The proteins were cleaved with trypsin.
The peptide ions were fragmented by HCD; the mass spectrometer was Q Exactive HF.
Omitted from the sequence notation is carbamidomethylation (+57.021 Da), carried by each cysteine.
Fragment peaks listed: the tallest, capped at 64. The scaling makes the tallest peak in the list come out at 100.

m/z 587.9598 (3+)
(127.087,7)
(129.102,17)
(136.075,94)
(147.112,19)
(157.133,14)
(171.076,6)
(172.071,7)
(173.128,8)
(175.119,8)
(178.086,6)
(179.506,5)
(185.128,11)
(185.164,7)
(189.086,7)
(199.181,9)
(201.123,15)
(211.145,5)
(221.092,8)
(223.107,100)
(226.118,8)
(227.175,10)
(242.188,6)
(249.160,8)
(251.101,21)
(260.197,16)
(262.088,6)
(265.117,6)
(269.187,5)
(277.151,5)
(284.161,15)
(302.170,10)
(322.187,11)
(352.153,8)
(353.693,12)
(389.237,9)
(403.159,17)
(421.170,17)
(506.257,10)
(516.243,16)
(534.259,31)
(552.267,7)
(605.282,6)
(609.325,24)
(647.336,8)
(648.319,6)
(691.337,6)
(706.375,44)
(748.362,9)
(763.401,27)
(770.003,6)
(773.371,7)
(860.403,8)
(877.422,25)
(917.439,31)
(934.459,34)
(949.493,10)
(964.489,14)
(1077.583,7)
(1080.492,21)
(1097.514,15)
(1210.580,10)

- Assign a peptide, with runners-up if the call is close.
    SYTSILYGNGPGYELK 99%

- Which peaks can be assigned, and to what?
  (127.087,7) [unknown]
(129.102,17) [y(1)-H2O]
(136.075,94) [imm Y]
(147.112,19) [y(1)]
(157.133,14) [unknown]
(171.076,6) [int TS-H2O]
(172.071,7) [int GN]
(173.128,8) [int SI-CO]
(175.119,8) [unknown]
(178.086,6) [unknown]
(179.506,5) [unknown]
(185.128,11) [unknown]
(185.164,7) [unknown]
(189.086,7) [int TS]
(199.181,9) [int IL-CO]
(201.123,15) [int SI]
(211.145,5) [unknown]
(221.092,8) [int YG]
(223.107,100) [a(2)]
(226.118,8) [unknown]
(227.175,10) [int IL]
(242.188,6) [y(2)-H2O]
(249.160,8) [unknown]
(251.101,21) [b(2)]
(260.197,16) [y(2)]
(262.088,6) [unknown]
(265.117,6) [int YT]
(269.187,5) [unknown]
(277.151,5) [unknown]
(284.161,15) [int TSI-H2O]
(302.170,10) [int TSI]
(322.187,11) [unknown]
(352.153,8) [b(3)]
(353.693,12) [y(6) 2+]
(389.237,9) [y(3)]
(403.159,17) [unknown]
(421.170,17) [b(4)-H2O]
(506.257,10) [unknown]
(516.243,16) [unknown]
(534.259,31) [b(5)-H2O]
(552.267,7) [b(5)]
(605.282,6) [unknown]
(609.325,24) [y(5)]
(647.336,8) [b(6)-H2O]
(648.319,6) [unknown]
(691.337,6) [unknown]
(706.375,44) [y(6)]
(748.362,9) [unknown]
(763.401,27) [y(7)]
(770.003,6) [unknown]
(773.371,7) [unknown]
(860.403,8) [y(8)-NH3]
(877.422,25) [unknown]
(917.439,31) [y(9)-NH3]
(934.459,34) [y(9)]
(949.493,10) [unknown]
(964.489,14) [unknown]
(1077.583,7) [unknown]
(1080.492,21) [y(10)-NH3]
(1097.514,15) [y(10)]
(1210.580,10) [b(12)]

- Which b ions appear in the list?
  b2, b3, b5 and b12.